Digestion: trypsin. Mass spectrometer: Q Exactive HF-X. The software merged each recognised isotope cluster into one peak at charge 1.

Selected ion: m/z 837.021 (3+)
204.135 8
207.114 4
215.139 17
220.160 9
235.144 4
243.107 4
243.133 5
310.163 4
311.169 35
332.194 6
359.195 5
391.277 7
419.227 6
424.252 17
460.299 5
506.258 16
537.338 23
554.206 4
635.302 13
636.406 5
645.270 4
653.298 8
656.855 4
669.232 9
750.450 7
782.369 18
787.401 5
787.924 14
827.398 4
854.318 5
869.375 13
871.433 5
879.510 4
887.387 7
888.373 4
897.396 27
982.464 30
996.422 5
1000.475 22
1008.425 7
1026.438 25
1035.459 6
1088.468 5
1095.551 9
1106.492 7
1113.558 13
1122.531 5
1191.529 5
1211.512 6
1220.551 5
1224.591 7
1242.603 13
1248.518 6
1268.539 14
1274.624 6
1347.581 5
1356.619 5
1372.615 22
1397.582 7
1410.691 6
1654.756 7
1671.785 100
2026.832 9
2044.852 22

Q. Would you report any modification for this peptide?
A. Yes, namely a SILAC label on K3, phosphorylation on S12, phosphorylation on Y13, carbamidomethylation on C19 and a SILAC label on K20.

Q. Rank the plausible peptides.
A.
1) FSK[Label:2H(4)]PPEDDDANS[Phospho]Y[Phospho]ENVLIC[Carbamidomethyl]K[Label:2H(4)], very strong

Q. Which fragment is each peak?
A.
207.114 → a2
311.169 → y2
424.252 → y3
537.338 → y4
636.406 → y5
645.270 → y9++
653.298 → y10-H3PO4++
750.450 → y6
787.401 → b7-H2O
1035.459 → b9
1088.468 → b10-H2O
1106.492 → b10
1122.531 → y8
1191.529 → y9-H3PO4
1220.551 → b11
2044.852 → y17-H3PO4

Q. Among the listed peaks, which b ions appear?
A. b9, b10 and b11.